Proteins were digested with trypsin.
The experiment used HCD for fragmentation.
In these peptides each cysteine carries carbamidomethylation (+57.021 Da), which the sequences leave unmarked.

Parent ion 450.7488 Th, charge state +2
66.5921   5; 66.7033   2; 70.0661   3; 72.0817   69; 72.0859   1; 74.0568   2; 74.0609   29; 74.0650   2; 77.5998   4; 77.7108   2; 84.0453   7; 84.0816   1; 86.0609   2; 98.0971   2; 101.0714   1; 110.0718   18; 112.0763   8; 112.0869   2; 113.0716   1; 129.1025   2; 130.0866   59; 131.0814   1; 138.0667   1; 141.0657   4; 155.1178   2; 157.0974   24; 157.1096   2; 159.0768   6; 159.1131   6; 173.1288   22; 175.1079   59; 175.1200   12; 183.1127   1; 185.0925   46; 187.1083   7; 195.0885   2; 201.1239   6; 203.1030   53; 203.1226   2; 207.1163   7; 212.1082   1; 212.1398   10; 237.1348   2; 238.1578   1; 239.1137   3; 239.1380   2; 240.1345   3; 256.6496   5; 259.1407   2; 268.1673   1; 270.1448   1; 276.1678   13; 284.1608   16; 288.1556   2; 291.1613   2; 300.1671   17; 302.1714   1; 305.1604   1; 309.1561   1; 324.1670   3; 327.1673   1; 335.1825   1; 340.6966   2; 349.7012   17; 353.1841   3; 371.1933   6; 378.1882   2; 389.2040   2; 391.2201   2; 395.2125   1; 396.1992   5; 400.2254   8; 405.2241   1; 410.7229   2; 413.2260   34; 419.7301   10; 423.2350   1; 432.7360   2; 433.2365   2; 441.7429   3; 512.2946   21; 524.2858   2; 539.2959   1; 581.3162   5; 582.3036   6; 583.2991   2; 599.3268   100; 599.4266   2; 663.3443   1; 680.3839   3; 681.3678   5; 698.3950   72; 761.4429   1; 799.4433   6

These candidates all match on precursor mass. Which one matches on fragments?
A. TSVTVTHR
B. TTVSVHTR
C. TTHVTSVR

B fits best. Per candidate, the matched b and y ions number 8 for A, 14 for B and 6 for C.

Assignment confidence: very high, 99%
Matched peaks:
- immonium V, 72.0817
- a1, 74.0609
- immonium H, 110.0718
- immonium R-NH3, 112.0869
- y1-H2O, 157.1096
- VS-CO internal, 159.1131
- TV-CO internal, 173.1288
- a2, 175.1079
- y1, 175.1200
- TV-H2O internal, 183.1127
- b2-H2O, 185.0925
- VS internal, 187.1083
- TV internal, 201.1239
- b2, 203.1030
- VH internal, 237.1348
- HT internal, 239.1137
- y4++, 256.6496
- y2-NH3, 259.1407
- TVS-H2O internal, 270.1448
- y2, 276.1678
- b3-H2O, 284.1608
- TVS internal, 288.1556
- y5-H2O++, 291.1613
- y5++, 300.1671
- b3, 302.1714
- SVH internal, 324.1670
- y6-H2O++, 340.6966
- y6++, 349.7012
- b4-H2O, 371.1933
- b4, 389.2040
- y7-H2O++, 391.2201
- y3-H2O, 395.2125
- y3-NH3, 396.1992
- y7++, 400.2254
- y3, 413.2260
- VSVH internal, 423.2350
- precursor-H2O++, 441.7429
- y4, 512.2946
- y5-H2O, 581.3162
- y5-NH3, 582.3036
- y5, 599.3268
- y6-H2O, 680.3839
- y6-NH3, 681.3678
- y6, 698.3950
- y7, 799.4433